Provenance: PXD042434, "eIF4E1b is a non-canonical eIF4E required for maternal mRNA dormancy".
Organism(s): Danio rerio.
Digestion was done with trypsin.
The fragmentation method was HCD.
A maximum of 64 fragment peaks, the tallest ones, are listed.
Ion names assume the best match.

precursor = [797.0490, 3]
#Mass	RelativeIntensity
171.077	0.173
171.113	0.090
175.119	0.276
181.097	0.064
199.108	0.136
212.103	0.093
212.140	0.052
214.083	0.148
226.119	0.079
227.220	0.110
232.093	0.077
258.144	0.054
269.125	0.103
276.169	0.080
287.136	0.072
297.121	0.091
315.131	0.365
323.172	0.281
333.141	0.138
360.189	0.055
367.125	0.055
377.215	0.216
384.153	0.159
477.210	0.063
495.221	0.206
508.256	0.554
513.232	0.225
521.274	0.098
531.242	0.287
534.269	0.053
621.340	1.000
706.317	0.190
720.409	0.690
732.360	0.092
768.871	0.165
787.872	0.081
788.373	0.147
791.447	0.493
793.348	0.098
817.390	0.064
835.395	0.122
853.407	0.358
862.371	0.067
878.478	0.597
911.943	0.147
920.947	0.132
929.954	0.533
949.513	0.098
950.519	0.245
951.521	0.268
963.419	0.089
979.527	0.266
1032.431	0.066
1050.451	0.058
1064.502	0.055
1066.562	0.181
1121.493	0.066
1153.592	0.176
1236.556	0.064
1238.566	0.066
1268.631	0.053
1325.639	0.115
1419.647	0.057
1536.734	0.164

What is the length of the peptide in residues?
The peptide has 24 residues.

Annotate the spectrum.
171.113 (internal-AV) | 175.119 (y1) | 181.097 (internal-TP-18) | 199.108 (internal-TP) | 212.103 (internal-PN) | 214.083 (b3-18) | 226.119 (internal-PQ) | 232.093 (b3) | 258.144 (internal-SAV) | 269.125 (internal-PNG) | 276.169 (y2) | 315.131 (b4-18) | 323.172 (internal-PPQ) | 333.141 (b4) | 360.189 (y3-17) | 377.215 (y3) | 384.153 (internal-PNGD) | 508.256 (y4) | 513.232 (b6-18) | 521.274 (internal-PTPPQ) | 531.242 (b6) | 534.269 (internal-PPQPN) | 621.340 (y5) | 720.409 (y6) | 768.871 (y15(2+)) | 791.447 (y7) | 835.395 (b9-18) | 853.407 (b9) | 878.478 (y8) | 920.947 (y18-18(2+)) | 929.954 (y18(2+)) | 979.527 (y9) | 1064.502 (b11) | 1066.562 (y10) | 1153.592 (y11) | 1236.556 (b13) | 1325.639 (y13) | 1536.734 (y15)

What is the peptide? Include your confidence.
SGSTPTPPQPNGDSSTSAVIMTTR - secure